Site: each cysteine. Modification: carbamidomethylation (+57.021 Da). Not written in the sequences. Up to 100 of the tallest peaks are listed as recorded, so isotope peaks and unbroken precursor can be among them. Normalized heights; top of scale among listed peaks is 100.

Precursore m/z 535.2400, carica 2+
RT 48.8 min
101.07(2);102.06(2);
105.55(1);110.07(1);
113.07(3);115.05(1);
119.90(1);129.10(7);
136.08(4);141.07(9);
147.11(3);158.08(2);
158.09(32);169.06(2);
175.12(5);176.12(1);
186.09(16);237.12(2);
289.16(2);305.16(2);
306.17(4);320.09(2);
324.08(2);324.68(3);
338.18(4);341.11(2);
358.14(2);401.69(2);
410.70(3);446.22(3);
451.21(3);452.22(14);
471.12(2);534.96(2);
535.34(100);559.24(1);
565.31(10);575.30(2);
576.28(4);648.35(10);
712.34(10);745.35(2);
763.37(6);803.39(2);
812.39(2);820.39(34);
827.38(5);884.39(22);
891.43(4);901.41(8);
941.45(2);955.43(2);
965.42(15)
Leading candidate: NAGDM[Oxidation]INRY
Conf.: 99%
Could also be: none
Modified residues: oxidation on M5
Elemental formula: C43H68N14O16S
Monoisotopic mass: 1068.4658 Da
Matched intensity: 47%
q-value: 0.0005
Species: Saccharomyces cerevisiae
Neutral mass: 1068.465 Da
Cleavage: one end was not made by the enzyme
Peak identities: immonium Y (136.08); a2 (158.09); b2-NH3 (169.06); b2 (186.09); int GDM[Oxidation] (320.09); y2 (338.18); b4-NH3 (341.11); b4 (358.14); y3 (452.22); y4 (565.31); y5-CH4SO (648.35); y5 (712.34); y6-CH4SO (763.37); y7-CH4SO (820.39); y6 (827.38); y7 (884.39); y8-CH4SO (891.43); y8 (955.43)

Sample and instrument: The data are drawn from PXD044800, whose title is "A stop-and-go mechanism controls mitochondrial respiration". organism=Saccharomyces cerevisiae. Sample conditions: material: mitochondria. Digestion of the proteins employed trypsin. These spectra were measured on Orbitrap Exploris 480.